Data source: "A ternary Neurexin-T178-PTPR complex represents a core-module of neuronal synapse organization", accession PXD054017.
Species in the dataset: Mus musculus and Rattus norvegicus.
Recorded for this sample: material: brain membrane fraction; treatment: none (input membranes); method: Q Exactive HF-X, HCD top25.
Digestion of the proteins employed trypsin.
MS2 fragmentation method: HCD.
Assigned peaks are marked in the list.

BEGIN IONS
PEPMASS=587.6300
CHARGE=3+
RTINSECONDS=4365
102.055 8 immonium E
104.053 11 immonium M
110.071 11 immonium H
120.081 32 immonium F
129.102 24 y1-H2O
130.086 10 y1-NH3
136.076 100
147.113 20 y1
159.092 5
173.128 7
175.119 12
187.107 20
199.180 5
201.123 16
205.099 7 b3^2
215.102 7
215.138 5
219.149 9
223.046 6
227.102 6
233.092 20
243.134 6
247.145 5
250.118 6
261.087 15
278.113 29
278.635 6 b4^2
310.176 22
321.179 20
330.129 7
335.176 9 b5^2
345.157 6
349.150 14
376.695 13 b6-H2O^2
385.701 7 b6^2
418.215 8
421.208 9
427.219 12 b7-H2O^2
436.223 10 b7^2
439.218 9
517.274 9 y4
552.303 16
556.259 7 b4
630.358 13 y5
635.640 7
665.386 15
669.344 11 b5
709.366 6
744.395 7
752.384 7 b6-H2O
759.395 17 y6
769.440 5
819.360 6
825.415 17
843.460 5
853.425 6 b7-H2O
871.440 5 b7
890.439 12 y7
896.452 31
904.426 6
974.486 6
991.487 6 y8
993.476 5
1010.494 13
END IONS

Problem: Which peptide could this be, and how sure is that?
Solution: HRDFLTTMELNQQK
Certainty: very strong, 99%

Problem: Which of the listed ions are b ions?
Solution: b3, b4, b5, b6 and b7.